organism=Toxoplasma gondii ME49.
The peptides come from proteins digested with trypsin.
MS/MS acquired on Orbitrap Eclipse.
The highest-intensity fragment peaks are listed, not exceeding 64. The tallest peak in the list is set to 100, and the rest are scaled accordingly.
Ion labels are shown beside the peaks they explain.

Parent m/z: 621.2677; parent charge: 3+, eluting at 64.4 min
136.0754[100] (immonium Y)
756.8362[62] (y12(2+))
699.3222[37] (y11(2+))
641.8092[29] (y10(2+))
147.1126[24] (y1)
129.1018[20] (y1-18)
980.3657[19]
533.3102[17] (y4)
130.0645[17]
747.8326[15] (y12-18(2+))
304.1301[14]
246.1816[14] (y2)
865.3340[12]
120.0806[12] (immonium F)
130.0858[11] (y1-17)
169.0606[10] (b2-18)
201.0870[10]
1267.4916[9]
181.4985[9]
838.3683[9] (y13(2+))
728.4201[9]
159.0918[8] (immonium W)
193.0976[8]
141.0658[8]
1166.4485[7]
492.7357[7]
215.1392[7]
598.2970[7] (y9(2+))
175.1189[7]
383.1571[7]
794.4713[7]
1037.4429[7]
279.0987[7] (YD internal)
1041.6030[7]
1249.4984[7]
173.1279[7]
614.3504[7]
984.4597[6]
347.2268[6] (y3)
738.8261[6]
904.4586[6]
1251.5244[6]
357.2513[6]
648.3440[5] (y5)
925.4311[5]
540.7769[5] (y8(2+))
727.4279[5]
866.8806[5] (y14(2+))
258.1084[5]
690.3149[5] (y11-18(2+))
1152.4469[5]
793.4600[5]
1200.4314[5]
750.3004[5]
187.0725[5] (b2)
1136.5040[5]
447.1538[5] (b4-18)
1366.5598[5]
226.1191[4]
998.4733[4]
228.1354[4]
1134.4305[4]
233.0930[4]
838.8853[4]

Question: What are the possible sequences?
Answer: EGYDDSDREFDWTVK
Certainty: very strong

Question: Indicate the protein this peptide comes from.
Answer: Casein kinase I (TGME49_289320, A0A125YW65), residues 302 to 316.